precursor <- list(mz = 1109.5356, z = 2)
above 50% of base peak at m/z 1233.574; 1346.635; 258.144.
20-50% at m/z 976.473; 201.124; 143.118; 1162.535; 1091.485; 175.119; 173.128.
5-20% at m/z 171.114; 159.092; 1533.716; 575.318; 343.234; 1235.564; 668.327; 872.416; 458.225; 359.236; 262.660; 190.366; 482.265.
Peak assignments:
175.119 y1
359.236 y3
575.318 y5
976.473 y9
1091.485 y10
1162.535 y11
1233.574 y12
201.124 b2
258.144 b3
872.416 b8
482.265 b5-H2O
668.327 b7-H2O
173.128 a2
143.118 int. LG-CO
171.114 int. LG
159.092 imm W
Top hit: SLGIEADWIAADGSQESEIAR, 0.99
Molecular formula: C94H148N26O36
Calculated mass: 2217.0550 Da
Mass error: +0.8 ppm
Matched intensity: 76%
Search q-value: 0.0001
Protein: SDR family oxidoreductase (H16_A1531, Q0KBF8)
Residues: 58-78
Taxon: Cupriavidus necator
Residues whose order the peaks leave open: S1-L2, I4-W8, G13-E16, S17-E18, I19-A20

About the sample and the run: Source species: Cupriavidus necator H16. Sample conditions: strain: Re2058/pCB113 (derived from H16); material: promoter pull-down eluate from crude protein extract; medium: mineral salts medium with canola oil and urea; treatment: promoter DNA pull-down. Proteolysis: trypsin. Data acquired on Q Exactive HF. Charge deconvolution was applied to those fragments whose charge was readable.